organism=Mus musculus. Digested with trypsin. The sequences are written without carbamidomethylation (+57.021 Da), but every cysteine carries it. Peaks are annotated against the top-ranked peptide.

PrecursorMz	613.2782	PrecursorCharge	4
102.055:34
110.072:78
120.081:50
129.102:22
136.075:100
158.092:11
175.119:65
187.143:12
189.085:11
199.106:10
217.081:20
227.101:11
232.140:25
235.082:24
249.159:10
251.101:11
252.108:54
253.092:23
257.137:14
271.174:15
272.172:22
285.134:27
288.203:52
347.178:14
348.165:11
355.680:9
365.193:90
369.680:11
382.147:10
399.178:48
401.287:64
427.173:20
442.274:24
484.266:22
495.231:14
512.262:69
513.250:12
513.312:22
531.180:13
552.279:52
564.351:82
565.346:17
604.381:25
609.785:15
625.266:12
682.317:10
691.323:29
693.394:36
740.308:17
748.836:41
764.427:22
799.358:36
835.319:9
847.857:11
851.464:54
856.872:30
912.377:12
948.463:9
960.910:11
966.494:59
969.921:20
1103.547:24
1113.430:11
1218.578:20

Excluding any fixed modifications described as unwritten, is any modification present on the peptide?
No modifications to list.

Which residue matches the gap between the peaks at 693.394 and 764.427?
A gap of 71.033 fits alanine (A), residue mass 71.037.

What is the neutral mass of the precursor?
Take the m/z, subtract 1.00728, multiply what remains by 4, and you get 2449.084 Da.

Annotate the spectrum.
175.119,y(1)
288.203,y(2)
401.287,y(3)
564.351,y(4)
693.394,y(5)
764.427,y(6)
851.464,y(7)
966.494,y(8)
1103.547,y(9)
552.279,y(9)++
1218.578,y(10)
609.785,y(10)++
691.323,y(11)++
748.836,y(12)++
799.358,y(13)++
856.872,y(14)++
969.921,y(16)++
365.193,b(3)
512.262,b(4)
369.680,b(6)++
158.092,y(1)-NH3
271.174,y(2)-NH3
682.317,y(11)-H2O++
960.910,y(16)-H2O++
347.178,b(3)-H2O
348.165,b(3)-NH3
495.231,b(4)-NH3
835.319,b(14)-NH3++
484.266,a(4)
189.085,int(DT-CO)
199.106,int(PE-CO)
217.081,int(DT)
227.101,int(PE)
252.108,int(NH)
253.092,int(DH)
285.134,int(HF)
399.178,int(NHF)
531.180,int(DYDH)
102.055,imm(E)
110.072,imm(H)
120.081,imm(F)
136.075,imm(Y)

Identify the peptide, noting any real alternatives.
- INHFPEDTDYDHDSAEYLLR 99%

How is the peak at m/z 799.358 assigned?
m/z 799.358 = y(13)++; the last 13 residues (TDYDHDSAEYLLR), charge 2+.

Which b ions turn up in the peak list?
b3, b4 and b6.

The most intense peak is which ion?
At m/z 136.075 the ion is imm(Y), which denotes the immonium ion of tyrosine.